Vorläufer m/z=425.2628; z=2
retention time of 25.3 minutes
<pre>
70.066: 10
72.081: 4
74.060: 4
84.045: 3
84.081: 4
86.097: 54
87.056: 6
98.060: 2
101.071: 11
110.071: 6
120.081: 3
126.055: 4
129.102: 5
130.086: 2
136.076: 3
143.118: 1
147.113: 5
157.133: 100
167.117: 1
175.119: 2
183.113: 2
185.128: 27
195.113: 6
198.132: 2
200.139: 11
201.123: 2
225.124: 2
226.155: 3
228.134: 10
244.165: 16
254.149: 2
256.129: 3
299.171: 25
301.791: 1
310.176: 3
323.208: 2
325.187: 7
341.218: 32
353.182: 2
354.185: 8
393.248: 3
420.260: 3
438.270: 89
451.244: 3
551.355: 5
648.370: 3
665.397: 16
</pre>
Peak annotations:
147.113 y1 +K
244.165 y2 +P
341.218 y3 +P
438.270 y4 +P
551.355 y5 +L
665.397 y6 +N
185.128 b2 +AI
299.171 b3 +N
129.102 y1-H2O
130.086 y1-NH3
226.155 y2-H2O
323.208 y3-H2O
420.260 y4-H2O
648.370 y6-NH3
167.117 b2-H2O
157.133 a2
195.113 internal PP
200.139 internal IN-CO
228.134 internal IN
325.187 internal NLP
70.066 immonium P
84.081 immonium K-NH3
86.097 immonium L/I
87.056 immonium N
Proposed sequence: AINLPPPK
Estimated confidence: 99%
Molecular formula: C40H68N10O10; Intensity explained: 85%; Backbone bonds with an ion: 6 of 7; Protein: Zn(2)-C6 fungal-type domain-containing protein (SMACR_06626, A0A8S8ZQ81); Protein positions: 264-271; Taxon: Sordaria macrospora; Precursor neutral mass: 848.511 Da; Stretches of unproven order: A1-I2

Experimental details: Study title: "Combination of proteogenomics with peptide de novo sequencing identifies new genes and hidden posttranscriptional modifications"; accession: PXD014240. Origin (species): Sordaria macrospora. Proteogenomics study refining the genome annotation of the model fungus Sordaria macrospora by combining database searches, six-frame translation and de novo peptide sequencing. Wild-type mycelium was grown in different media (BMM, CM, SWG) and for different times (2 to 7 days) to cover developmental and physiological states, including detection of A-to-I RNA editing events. The sample: strain: R19027 (wild type); genotype: wild type; genome: PRJNA391581; material: mycelium; time: 7 days; medium: BMM liquid medium; method: trypsin digestion, pH 8. The enzyme used for digestion was trypsin.